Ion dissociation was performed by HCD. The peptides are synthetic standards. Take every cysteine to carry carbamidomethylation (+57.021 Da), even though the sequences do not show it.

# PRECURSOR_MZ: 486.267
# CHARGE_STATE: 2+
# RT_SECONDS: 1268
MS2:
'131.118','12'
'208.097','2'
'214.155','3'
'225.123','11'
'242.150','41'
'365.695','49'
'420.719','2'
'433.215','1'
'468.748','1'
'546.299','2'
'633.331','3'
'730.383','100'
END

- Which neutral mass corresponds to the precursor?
  970.519 Da, from (m/z − 1.00728) × 2.

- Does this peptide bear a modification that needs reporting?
  None.

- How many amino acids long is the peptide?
  Residues: 9.

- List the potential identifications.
  LQPSLNSGR
Probability correct: 0.99
Runners-up: none in contention

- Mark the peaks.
  214.155 -> a2+, 225.123 -> b2-NH3+, 242.150 -> b2+, 365.695 -> y7++, 420.719 -> y8-H2O++, 433.215 -> y4+, 546.299 -> y5+, 633.331 -> y6+, 730.383 -> y7+

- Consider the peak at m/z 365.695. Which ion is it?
  That's y7++ at m/z 365.695, in other words the last 7 residues (PSLNSGR), charge 2+.

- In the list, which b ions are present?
  b2.

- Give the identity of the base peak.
  The ion y7+ accounts for m/z 730.383: the last 7 residues (PSLNSGR), charge 1+.

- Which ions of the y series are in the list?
  y4, y5, y6 and y7.